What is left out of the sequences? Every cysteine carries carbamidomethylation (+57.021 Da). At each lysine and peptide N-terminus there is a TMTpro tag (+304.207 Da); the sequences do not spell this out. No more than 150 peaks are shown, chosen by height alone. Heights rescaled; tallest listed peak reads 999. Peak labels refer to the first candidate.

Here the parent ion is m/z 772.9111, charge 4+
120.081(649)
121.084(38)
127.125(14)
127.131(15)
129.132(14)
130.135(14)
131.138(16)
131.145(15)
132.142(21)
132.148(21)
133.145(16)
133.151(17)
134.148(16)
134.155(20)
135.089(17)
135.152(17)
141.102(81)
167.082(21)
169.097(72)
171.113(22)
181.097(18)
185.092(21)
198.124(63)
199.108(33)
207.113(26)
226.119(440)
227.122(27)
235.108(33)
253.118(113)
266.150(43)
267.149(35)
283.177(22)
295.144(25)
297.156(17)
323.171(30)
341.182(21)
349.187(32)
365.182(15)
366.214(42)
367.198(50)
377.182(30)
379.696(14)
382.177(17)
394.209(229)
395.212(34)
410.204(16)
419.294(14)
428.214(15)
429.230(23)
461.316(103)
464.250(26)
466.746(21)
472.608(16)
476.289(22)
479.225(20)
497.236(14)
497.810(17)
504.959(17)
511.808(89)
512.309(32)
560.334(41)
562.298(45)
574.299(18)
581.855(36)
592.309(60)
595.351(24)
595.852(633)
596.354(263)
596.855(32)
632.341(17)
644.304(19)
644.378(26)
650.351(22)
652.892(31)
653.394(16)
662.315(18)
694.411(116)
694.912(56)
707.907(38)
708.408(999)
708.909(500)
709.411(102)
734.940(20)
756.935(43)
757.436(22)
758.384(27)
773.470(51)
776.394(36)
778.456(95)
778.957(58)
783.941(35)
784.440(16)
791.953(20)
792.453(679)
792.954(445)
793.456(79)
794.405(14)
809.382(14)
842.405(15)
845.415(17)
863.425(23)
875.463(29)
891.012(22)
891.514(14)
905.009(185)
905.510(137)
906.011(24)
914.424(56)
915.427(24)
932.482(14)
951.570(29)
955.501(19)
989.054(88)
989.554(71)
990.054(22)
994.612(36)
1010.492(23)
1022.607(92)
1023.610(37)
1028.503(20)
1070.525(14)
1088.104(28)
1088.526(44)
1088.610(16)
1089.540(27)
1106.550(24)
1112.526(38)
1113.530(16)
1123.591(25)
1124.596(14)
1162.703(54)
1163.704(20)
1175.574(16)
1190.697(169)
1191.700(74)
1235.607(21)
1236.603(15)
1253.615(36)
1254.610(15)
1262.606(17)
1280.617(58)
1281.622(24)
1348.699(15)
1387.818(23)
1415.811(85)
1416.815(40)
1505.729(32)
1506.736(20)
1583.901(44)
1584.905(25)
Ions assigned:
- y2, 253.118
- y9, 914.424
- y11, 1112.526
- y13, 1280.617
- y15, 1505.729
- b1, 461.316
- b6, 951.570
- b6^2+, 476.289
- b7, 1022.607
- b7^2+, 511.808
- b8^2+, 560.334
- b9, 1190.697
- b9^2+, 595.852
- b10^2+, 644.378
- b11, 1415.811
- b11^2+, 708.408
- b12^2+, 756.935
- b13, 1583.901
- b13^2+, 792.453
- b15^2+, 905.009
- b17^2+, 989.054
- b19^2+, 1088.104
- y2-H2O, 235.108
- y3-H2O, 382.177
- y13-H2O, 1262.606
- b13-NH3^2+, 783.941
- a7, 994.612
- a9, 1162.703
- a11, 1387.818
- int PA-CO, 141.102
- int PS-H2O, 167.082
- int PA, 169.097
- int PT-CO, 171.113
- int PT-H2O, 181.097
- int PS, 185.092
- int PQ-CO, 198.124
- int PT, 199.108
- int PQ, 226.119
- int PPA, 266.150
- int FF-CO, 267.149
- int FF, 295.144
- int PAQ, 297.156
- int PQP, 323.171
- int PSVG, 341.182
- int PAPT, 367.198
- int PPAQ, 394.209
- int PSVGS, 428.214
- int PAPTP, 464.250
- int PPPAQA, 562.298
- int PQPAPT, 592.309
- imm. F, 120.081
- reporter, 127.125
- reporter, 127.131
- reporter, 129.132
- reporter, 130.135
- reporter, 131.138
- reporter, 131.145
- reporter, 132.142
- reporter, 132.148
- reporter, 133.145
- reporter, 133.151
- reporter, 134.148
- reporter, 134.155
- reporter, 135.152
- imm. F iso1, 121.084
- int PQ iso1, 227.122
- int PPAQ iso1, 395.212
- b7^2+ iso1, 512.309
- b9^2+ iso1, 596.354
- b9^2+ iso2, 596.855
- b11^2+ iso1, 708.909
- b11^2+ iso2, 709.411
- b12^2+ iso1, 757.436
- b13-NH3^2+ iso1, 784.440
- b13^2+ iso1, 792.954
- b13^2+ iso2, 793.456
- b15^2+ iso1, 905.510
- b15^2+ iso2, 906.011
- y9 iso1, 915.427
- b17^2+ iso1, 989.554
- b17^2+ iso2, 990.054
- b7 iso1, 1023.610
- b19^2+ iso1, 1088.610
- y11 iso1, 1113.530
- a9 iso1, 1163.704
- b9 iso1, 1191.700
- y13 iso1, 1281.622
- b11 iso1, 1416.815
- y15 iso1, 1506.736
- b13 iso1, 1584.905
Top hit: RPPPAQAPAPQPAPQPAPTPSVGSSFFS 90%
Intensity explained: 84% | Bonds covered: 13 of 27 | Source protein: Synapsin-2 (Syn2, Q64332) | Species: Mus musculus | Measured neutral mass: 3087.615 Da

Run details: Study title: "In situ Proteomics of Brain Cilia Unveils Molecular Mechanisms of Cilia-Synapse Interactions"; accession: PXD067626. The sample was prepared from Mus musculus. Sample details: extract: streptavidin-enriched biotinylated proteins; fraction: fraction 9. Protease used: trypsin. Fragmented by HCD.